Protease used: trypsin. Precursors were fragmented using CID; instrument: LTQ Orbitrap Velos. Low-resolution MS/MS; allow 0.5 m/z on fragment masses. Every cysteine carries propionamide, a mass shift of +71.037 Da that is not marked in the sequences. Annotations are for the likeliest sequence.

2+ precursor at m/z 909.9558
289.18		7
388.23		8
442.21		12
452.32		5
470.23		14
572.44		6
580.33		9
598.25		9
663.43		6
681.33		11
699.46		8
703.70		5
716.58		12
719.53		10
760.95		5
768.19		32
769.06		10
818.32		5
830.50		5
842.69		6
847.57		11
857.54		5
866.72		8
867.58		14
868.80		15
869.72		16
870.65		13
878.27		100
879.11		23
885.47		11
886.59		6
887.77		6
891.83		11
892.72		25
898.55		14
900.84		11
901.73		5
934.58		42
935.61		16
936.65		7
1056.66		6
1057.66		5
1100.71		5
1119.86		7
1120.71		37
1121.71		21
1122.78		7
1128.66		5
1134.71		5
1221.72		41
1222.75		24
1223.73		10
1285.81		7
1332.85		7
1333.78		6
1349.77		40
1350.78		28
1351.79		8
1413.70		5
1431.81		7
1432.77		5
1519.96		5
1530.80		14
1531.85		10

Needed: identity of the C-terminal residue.
The residue is lysine (K).

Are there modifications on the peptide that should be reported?
No modifications to list.

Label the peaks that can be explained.
y7 at 719.53; y8 at 847.57; y9 at 934.58; y10 at 1120.71; y11 at 1221.72; y12 at 1349.77; y14 at 1519.96; y16++ at 866.72; b5 at 470.23; b6 at 598.25; b7 at 699.46; b8 at 885.47; b10 at 1100.71; y8-NH3 at 830.50; y12-NH3 at 1332.85; b5-H2O at 452.32; b6-H2O at 580.33; b7-H2O at 681.33; a5 at 442.21; prec-H2O++ at 900.84; b8 M+1 at 886.59; y9 M+1 at 935.61; y10 M+1 at 1121.71; y11 M+1 at 1222.75; y12-NH3 M+1 at 1333.78; y12 M+1 at 1350.78

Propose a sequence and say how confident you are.
#1 SPDGLQTWSQMLAVASK | near certain, 99%

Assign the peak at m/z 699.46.
m/z 699.46 represents b7, namely the first 7 residues (SPDGLQT), charge 1+.

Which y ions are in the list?
y7, y8, y9, y10, y11, y12, y14 and y16.

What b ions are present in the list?
b5, b6, b7, b8 and b10.

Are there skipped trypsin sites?
There are none.